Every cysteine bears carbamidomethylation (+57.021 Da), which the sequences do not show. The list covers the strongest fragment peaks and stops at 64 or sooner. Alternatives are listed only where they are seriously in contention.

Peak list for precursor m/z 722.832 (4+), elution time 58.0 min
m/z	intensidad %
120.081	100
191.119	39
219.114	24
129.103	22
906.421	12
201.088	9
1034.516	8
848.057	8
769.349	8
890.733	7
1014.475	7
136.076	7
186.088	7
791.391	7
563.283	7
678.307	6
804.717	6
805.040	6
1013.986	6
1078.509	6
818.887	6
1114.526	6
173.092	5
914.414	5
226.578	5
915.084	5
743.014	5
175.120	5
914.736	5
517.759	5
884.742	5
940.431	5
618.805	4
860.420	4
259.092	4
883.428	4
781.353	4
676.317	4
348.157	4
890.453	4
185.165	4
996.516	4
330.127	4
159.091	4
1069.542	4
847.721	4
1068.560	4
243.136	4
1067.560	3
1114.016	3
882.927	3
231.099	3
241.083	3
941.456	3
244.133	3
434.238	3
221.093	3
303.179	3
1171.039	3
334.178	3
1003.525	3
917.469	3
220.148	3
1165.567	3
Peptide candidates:
1. FAEEANAEFDKVGEDAMKDLDEASTR | confident, 99%
PTMs: none
Molecular formula: C121H186N32O48S
Matched intensity: 73%
Cleavages seen: 22 of 25
Order not fixed by the main ion series: G13-E14, A23-T25
Matched peaks: {"F immonium": 120.081, "internal AE-CO": 173.092, "y1": 175.120, "internal AN": 186.088, "a2": 191.119, "internal AE": 201.088, "b2": 219.114, "internal EE-CO": 231.099, "internal EE-H2O": 241.083, "internal EE": 259.092, "b3": 348.157, "y4": 434.238, "y9²⁺": 517.759, "y5": 563.283, "y11²⁺": 618.805, "b12²⁺": 676.317, "y6": 678.307, "y20³⁺": 743.014, "b14²⁺": 769.349, "y7": 791.391, "y22³⁺": 804.717, "y15²⁺": 818.887, "y23³⁺": 847.721, "y23³⁺ iso1": 848.057, "y16²⁺": 882.927, "y16²⁺ iso1": 883.428, "y24³⁺": 890.733, "y8": 906.421, "y25³⁺": 914.414, "y17²⁺": 940.431, "y18²⁺": 1013.986, "y9": 1034.516, "y19²⁺": 1078.509, "y20²⁺": 1114.016, "y20²⁺ iso1": 1114.526, "y10": 1165.567, "y21²⁺": 1171.039}

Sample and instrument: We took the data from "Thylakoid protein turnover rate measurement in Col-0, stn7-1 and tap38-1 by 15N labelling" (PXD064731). Sample organism: Arabidopsis thaliana. Experimental condition: strain: Col-0; genotype: wild type; treatment: 15N metabolic labelling. Protease used: trypsin. The fragmentation method was HCD, and the measurements were made on Orbitrap Exploris 240.